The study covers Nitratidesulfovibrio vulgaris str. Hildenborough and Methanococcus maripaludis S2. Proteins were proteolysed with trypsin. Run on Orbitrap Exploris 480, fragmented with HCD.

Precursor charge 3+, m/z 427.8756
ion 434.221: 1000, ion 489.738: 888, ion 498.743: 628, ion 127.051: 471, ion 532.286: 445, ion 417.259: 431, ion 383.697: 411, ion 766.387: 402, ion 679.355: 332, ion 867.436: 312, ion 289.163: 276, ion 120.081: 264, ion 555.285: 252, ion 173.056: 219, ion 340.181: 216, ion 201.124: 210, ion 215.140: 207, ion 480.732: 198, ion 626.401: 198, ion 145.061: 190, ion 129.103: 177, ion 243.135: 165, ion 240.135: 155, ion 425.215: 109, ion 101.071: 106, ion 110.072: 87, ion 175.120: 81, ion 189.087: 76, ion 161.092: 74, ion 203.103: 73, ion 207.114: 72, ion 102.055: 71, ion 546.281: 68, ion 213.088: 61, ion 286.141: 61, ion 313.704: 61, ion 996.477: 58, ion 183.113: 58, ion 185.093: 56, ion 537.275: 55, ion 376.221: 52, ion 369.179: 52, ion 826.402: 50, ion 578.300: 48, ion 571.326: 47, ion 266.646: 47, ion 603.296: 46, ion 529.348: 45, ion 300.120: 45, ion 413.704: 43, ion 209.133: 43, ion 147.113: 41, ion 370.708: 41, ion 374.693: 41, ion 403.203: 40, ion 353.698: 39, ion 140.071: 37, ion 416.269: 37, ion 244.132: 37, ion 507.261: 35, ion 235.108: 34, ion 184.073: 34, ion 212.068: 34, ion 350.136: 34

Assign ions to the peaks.
175.120 is y1 +R | 289.163 is y3 +GG | 417.259 is y4 +K | 209.133 is y4++ | 532.286 is y5 +D | 266.646 is y5++ | 679.355 is y6 +F | 340.181 is y6++ | 766.387 is y7 +S | 383.697 is y7++ | 867.436 is y8 +T | 434.221 is y8++ | 996.477 is y9 +E | 498.743 is y9++ | 555.285 is y10++ +L | 173.056 is b2 +GD | 286.141 is b3 +L | 374.693 is y7-H2O++ | 425.215 is y8-H2O++ | 489.738 is y9-H2O++ | 546.281 is y10-H2O++ | 145.061 is a2 | 161.092 is internal TS-CO | 189.087 is internal TS | 207.114 is internal SF-CO | 215.140 is internal LE-CO | 235.108 is internal SF | 243.135 is internal LE | 244.132 is internal DK | 350.136 is internal SFD | 102.055 is E immonium | 120.081 is F immonium

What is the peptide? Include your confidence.
GDLETSFDKGGR
Confidence: 99%
Alternatives: none close

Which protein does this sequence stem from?
Malate synthase G (glcB, Q72E78, Nitratidesulfovibrio vulgaris), residues 301 to 312.